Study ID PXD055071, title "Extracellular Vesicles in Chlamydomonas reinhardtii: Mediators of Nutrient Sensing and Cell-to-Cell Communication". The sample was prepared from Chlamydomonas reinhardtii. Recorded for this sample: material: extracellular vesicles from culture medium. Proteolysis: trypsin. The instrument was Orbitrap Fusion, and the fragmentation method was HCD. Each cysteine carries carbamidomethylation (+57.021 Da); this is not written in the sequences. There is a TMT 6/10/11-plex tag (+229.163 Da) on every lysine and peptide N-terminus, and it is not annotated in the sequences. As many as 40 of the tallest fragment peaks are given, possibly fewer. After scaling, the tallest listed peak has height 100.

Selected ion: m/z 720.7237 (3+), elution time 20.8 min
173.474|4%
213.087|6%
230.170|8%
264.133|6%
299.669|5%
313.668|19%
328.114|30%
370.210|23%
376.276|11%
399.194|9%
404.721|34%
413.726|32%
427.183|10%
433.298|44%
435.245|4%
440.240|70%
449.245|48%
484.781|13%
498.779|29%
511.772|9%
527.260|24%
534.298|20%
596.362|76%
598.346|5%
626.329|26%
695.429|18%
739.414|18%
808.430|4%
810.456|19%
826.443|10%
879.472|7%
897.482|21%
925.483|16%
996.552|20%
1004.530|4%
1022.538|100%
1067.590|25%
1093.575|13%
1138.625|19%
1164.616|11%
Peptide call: CHVISAVAAPDDVYGK (99%)
Modifications: only the fixed ones
Molecular formula: C90[13C]8H156N22[15N]2O28S
Matched intensity: 95%
Ions assigned: y7 = 1022.538, y3 = 596.362, b6-H2O++ = 440.240, b6++ = 449.245, y2 = 433.298, b5-H2O++ = 404.721, b5++ = 413.726, internal-PDD = 328.114, b7++ = 498.779, b3 = 626.329, b8 = 1067.590, b2 = 527.260, b4++ = 370.210, b6 = 897.482, b7 = 996.552, b8++ = 534.298, y5 = 810.456, b3++ = 313.668, b9 = 1138.625, y4 = 695.429, b4 = 739.414, y6 = 925.483, y8 = 1093.575, y9 = 1164.616, y1 = 376.276, b5 = 826.443, internal-PDDV = 427.183, y7++ = 511.772, intact tag = 230.170, b6-H2O = 879.472, internal-PD = 213.087, b2++ = 264.133, b5-H2O = 808.430, y7-H2O = 1004.530